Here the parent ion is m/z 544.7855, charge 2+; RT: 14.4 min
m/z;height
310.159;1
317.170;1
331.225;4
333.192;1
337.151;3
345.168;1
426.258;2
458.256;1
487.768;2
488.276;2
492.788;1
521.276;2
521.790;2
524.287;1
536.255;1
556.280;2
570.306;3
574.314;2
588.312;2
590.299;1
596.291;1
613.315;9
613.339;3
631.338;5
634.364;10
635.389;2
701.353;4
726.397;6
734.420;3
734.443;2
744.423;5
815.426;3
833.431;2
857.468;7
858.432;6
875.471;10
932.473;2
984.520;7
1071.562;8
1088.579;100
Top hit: NVMIGGADRR (99%)
Modified residues: none
Backbone bonds with an ion: 6 of 9
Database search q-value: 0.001
Order not fixed by the main ion series: G6-D8
Identified fragments: a(3) = 317.17; y(2) = 331.23; b(3) = 345.17; y(9)(2+) = 487.77; y(5) = 574.31; y(6) = 631.34; y(7) = 744.42; y(8)-NH3 = 858.43; y(8) = 875.47; prec = 1088.58

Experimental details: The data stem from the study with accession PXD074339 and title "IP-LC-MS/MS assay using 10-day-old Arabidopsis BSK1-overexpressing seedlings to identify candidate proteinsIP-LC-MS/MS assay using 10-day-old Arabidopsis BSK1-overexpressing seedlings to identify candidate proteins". Species of origin: Arabidopsis thaliana. Sample details: material: seedlings; time: 10 days; extract: anti-GFP immunoprecipitation. The sample was digested using trypsin. The spectra come from timsTOF Pro, and fragmentation was by CID.